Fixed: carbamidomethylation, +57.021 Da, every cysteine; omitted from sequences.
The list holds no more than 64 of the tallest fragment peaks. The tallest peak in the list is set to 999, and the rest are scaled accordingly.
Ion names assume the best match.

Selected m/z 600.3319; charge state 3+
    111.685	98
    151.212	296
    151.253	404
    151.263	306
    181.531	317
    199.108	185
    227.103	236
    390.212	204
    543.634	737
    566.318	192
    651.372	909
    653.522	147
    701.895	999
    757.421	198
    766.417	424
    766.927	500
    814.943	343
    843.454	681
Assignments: internal-PE-CO = 199.108 | internal-PE = 227.103 | y3 = 390.212 | y14^3 = 543.634 | y9^2 = 566.318 | y11^2 = 651.372 | y12^2 = 701.895 | y13^2 = 766.417 | y14^2 = 814.943 | y15^2 = 843.454
Top candidate: LGPETGLLFPRLDQSR
Conf.: strong, 90%
Other contenders: -
Modified residues: none; Formula: C80H131N23O24; Precursor mass error: +0.1 ppm; Share of listed intensity explained: 68%; Bond coverage: 7 of 15; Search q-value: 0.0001; Protein: Methionine--tRNA ligase, mitochondrial (MARS2, Q96GW9); Protein positions: 569-584; Protein's organism: Homo sapiens; Order not shown by the fragments: G6-L7, L8-D13, Q14-R16

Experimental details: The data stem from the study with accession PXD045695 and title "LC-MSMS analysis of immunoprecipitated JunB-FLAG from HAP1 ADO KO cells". This sample is of Homo sapiens origin. The sample: strain: HAP1; material: cells; genotype: ADO knockout, transfected with JUNB-FLAG plasmid; health: chronic myelogenous leukemia derived cell line; treatment: non-targeting control siRNA; dose: 25 nM siRNA; medium: IMDM; extract: JUNB-FLAG immunoprecipitation (Flag-Trap), Arg-C digest. Spectra were acquired by HCD fragmentation; the instrument was Orbitrap Eclipse.